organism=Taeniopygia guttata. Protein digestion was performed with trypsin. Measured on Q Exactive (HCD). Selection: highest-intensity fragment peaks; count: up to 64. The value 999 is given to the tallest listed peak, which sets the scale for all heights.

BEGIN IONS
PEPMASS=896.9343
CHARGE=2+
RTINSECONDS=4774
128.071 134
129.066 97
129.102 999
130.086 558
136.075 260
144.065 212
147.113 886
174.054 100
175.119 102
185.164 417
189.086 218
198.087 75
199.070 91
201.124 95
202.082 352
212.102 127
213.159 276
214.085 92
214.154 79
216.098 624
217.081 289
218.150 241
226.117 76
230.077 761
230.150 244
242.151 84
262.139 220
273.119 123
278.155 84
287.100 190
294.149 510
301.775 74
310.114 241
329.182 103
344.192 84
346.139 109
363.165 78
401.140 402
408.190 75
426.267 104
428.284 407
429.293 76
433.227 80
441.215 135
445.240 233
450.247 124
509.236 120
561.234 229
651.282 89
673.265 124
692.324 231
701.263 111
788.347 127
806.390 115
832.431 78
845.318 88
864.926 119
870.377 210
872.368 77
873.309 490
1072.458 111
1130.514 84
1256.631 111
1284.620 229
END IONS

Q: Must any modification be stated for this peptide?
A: Yes (dioxidation on W4 and oxidation on M12).

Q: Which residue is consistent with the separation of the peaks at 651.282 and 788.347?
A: For a gap of 137.065, the match is histidine (H), with residue mass 137.059.

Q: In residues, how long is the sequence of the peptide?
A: Number of residues: 13.

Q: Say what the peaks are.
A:
y1-18	129.102
y1-17	130.086
y1	147.113
y2-64	230.150
y2	294.149
y3-64	344.192
y3	408.190
b3	433.227
y4-64	445.240
y4	509.236
b4	651.282
b5	788.347
parent-64^2+	864.926
b7	1072.458
a9	1256.631
b9	1284.620

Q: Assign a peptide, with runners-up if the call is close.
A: FREW[Dioxidation]HHFLVTNM[Oxidation]K (probable)

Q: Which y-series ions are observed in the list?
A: y1, y2, y3 and y4.

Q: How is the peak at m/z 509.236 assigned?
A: The annotation at m/z 509.236 is y4, which stands for the last 4 residues (TNMK), charge 1+.

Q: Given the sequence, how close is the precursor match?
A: The error is +1.4 ppm, given a calculated m/z of 896.9330.